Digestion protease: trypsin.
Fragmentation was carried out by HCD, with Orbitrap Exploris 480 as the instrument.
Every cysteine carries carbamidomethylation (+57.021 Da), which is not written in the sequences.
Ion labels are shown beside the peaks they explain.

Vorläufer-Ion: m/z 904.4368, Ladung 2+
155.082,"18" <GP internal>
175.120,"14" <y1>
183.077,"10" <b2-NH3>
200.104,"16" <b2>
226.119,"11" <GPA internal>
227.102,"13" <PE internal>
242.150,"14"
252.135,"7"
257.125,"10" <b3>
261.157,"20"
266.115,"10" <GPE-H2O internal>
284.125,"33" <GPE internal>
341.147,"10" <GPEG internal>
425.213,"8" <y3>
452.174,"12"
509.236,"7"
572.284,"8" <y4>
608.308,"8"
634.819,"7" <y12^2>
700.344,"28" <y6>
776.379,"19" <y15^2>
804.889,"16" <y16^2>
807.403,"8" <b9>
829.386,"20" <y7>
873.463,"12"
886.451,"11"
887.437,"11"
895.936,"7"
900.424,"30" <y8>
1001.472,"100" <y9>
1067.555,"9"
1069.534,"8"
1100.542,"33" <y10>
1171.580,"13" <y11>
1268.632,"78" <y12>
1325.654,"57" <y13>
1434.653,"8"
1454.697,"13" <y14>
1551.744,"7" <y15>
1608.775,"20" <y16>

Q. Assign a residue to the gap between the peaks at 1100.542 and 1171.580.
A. The difference is 71.038, which corresponds to alanine (A), residue mass 71.037.

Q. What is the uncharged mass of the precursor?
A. 1806.859 Da, where the mass equals 2 times (m/z − 1.00728).

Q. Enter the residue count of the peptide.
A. The peptide is 18 residues long.

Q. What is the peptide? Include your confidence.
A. AQGPEGPAVTAEGAFSYR (prob. 99%)

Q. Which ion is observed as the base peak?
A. m/z 1001.472 is due to y9, that is, the last 9 residues (TAEGAFSYR), charge 1+.